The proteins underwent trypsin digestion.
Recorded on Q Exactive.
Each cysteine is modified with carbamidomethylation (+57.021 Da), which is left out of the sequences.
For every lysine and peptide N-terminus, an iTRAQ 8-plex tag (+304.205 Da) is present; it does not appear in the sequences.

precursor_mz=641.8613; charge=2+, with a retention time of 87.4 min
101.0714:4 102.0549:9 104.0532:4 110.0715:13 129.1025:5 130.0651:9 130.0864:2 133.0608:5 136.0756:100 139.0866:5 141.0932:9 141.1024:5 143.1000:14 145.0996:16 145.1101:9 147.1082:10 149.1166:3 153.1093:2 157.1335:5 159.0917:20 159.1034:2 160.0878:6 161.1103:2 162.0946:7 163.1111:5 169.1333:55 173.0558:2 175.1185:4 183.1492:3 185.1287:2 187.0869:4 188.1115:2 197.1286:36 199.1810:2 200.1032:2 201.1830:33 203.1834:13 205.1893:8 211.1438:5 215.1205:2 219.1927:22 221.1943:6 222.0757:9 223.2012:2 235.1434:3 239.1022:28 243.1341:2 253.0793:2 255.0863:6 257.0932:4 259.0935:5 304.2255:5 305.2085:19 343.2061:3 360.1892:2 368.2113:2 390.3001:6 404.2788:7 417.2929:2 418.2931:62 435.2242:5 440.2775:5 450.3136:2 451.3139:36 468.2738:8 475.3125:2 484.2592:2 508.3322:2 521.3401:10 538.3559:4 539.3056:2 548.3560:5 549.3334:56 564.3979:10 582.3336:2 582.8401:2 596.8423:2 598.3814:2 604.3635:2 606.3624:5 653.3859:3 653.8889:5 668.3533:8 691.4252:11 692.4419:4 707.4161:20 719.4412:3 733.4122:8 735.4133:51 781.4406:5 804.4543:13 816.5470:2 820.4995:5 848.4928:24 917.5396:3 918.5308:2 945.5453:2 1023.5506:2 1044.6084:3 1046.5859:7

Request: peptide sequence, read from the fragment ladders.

The precursor at m/z 641.8613 with charge 2+ has a neutral mass of 1281.708 Da.

b series read N-terminus first; origin at a proton (1.007):
b1 418.2931: +417.2858 = L/I with the terminal +304.21
b2 549.3334: +131.0403 = M
b3 735.4133: +186.0799 = W
b4 848.4928: +113.0795 = L/I
b5 945.5453: +97.0525 = P
b6 1044.6084: +99.0631 = V
Final b -> MH+ less water: 220.10 = a gap (could be G + Y, in either order)

Result: LMWLPV<220.10>, incomplete where a mass is shown. Each L may be isoleucine.

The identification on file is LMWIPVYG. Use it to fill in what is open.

220.10 = YG (calculated 220.085)
Whole peptide: calculated 1281.710 Da, measured 1281.708.

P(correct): 0.95
Peaks accounted for: 104.0532 immonium M; 136.0756 immonium Y; 159.0917 immonium W; 239.1022 y(2); 305.2085 tag ion; 360.1892 PVY internal; 390.3001 a(1); 418.2931 b(1); 435.2242 y(4); 521.3401 a(2); 549.3334 b(2); 707.4161 a(3); 735.4133 b(3); 820.4995 a(4); 848.4928 b(4); 945.5453 b(5); 1044.6084 b(6)